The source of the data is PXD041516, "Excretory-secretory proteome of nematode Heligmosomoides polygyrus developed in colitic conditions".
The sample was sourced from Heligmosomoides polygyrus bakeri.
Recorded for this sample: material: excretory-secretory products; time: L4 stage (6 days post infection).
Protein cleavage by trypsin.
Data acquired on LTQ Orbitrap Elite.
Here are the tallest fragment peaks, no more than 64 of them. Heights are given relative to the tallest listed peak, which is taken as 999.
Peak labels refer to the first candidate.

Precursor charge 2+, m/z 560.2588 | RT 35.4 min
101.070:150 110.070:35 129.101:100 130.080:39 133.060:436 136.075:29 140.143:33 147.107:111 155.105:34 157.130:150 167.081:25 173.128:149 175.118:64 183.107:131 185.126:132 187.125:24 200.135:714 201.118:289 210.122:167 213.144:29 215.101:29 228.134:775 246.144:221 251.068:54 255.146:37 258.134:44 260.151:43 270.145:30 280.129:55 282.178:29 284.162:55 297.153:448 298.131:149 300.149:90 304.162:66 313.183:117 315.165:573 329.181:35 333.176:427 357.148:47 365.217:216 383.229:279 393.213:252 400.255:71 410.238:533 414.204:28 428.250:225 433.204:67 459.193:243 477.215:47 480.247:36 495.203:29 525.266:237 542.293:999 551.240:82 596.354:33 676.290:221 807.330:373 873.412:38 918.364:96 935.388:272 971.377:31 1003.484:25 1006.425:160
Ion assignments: y1 at 175.12, y2 at 304.16, y3 at 433.20, y5 at 676.29, y6 at 807.33, y7 at 935.39, y8 at 1006.43, b2 at 185.13, b3 at 313.18, y7-NH3 at 918.36, y7-H2O 2+ at 459.19, y8-NH3 2+ at 495.20, immonium Q at 101.07
Top candidate: LAQMNEEER
Confidence in the match: 99%
Modified residues: none
Elemental formula: C44H74N14O18S
Precursor mass error: +0.4 ppm
Share of listed intensity explained: 19%
Bond coverage: 7 of 8
Source protein: EF-hand domain-containing protein (HPBE_LOCUS15079, A0A183G1K0)
Location: 139-147
Protein's organism: Heligmosomoides polygyrus